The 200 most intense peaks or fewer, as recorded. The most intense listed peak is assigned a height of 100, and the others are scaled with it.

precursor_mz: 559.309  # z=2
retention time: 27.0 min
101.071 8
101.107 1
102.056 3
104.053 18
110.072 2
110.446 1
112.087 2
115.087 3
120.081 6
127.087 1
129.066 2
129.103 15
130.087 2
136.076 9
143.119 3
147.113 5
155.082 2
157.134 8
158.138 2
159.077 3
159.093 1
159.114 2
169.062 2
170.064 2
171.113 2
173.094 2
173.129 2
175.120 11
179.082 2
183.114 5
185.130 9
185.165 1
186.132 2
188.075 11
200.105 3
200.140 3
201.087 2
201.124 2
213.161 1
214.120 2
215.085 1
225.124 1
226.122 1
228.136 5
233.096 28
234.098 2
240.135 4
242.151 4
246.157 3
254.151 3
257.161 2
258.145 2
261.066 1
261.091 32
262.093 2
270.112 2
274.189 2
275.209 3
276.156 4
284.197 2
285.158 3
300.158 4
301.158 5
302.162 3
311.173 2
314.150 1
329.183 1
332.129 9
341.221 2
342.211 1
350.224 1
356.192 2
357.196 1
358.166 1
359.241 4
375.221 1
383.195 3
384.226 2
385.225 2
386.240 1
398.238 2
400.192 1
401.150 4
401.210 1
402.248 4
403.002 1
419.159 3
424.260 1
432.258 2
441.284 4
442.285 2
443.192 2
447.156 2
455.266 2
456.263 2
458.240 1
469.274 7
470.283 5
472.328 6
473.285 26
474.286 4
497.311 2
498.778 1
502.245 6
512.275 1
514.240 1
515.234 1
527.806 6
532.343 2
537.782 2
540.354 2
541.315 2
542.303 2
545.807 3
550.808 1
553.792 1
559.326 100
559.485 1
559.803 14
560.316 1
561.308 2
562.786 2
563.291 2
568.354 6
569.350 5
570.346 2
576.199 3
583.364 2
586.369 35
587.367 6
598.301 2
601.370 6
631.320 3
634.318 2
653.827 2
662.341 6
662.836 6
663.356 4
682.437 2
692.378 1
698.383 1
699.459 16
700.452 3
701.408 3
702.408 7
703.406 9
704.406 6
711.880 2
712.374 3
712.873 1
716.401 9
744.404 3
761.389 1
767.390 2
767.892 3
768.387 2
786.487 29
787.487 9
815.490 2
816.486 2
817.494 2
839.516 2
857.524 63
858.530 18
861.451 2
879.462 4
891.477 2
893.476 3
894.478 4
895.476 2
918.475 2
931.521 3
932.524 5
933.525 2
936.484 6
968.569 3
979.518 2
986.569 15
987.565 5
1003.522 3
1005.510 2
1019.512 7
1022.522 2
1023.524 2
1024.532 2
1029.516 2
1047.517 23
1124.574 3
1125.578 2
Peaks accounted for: 175.120 y1+ +R, 274.189 y2+ +V, 402.248 y3+ +Q, 473.285 y4+ +A, 586.369 y5+ +L, 699.459 y6+ +L, 786.487 y7+ +S, 857.524 y8+ +A, 986.569 y9+ +E, 261.091 b2+ +ME, 332.129 b3+ +A, 419.159 b4+ +S, 257.161 y2-NH3+, 385.225 y3-NH3+, 456.263 y4-NH3+, 839.516 y8-H2O+, 401.150 b4-H2O+, 514.240 b5-H2O+, 233.096 a2+, 159.077 AS internal, 173.094 EA-CO internal, 173.129 SL-CO internal, 183.114 SL-H2O internal, 200.105 AQ internal, 200.140 QV-CO internal, 201.087 EA internal, 201.124 SL internal, 228.136 QV internal, 101.071 Q immonium, 102.056 E immonium, 104.053 M immonium, 112.087 R-NH3 immonium, 234.098 a2+ isotope, 262.093 b2+ isotope, 474.286 y4+ isotope, 587.367 y5+ isotope, 787.487 y7+ isotope, 858.530 y8+ isotope, 987.565 y9+ isotope
Matches:
1. MEASLLAQVR (secure)
Chemical formula: C47H84N14O15S
Calculated monoisotopic mass: 1116.5961 Da
Matched intensity: 41%
Cleavages seen: 9 of 9
From protein: Large ribosomal subunit protein bL25 (rplY, A0A1M6CVA3)
Residues: 1-10
Looks chimeric with: LAGGVAVIQVGAATETEMKEKK, 4+, precursor 558.31. Ions: 147.113 y1+, 185.130 b2+, 242.151 b3+, 275.209 y2+, 398.238 b5+, 893.476 y7+, 1022.522 y8+

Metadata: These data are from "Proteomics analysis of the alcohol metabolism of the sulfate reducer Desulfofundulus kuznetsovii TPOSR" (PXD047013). In terms of species, the sample is from Desulfofundulus sp. TPOSR. Recorded for this sample: strain: TPOSR (DSM 110707); genome: GCF_011393055.1; material: cells; treatment: lactate (20 mM) as electron donor; time: mid-exponential phase. The proteins were cleaved with trypsin. Note that the data were acquired on Orbitrap Exploris 480 with HCD fragmentation.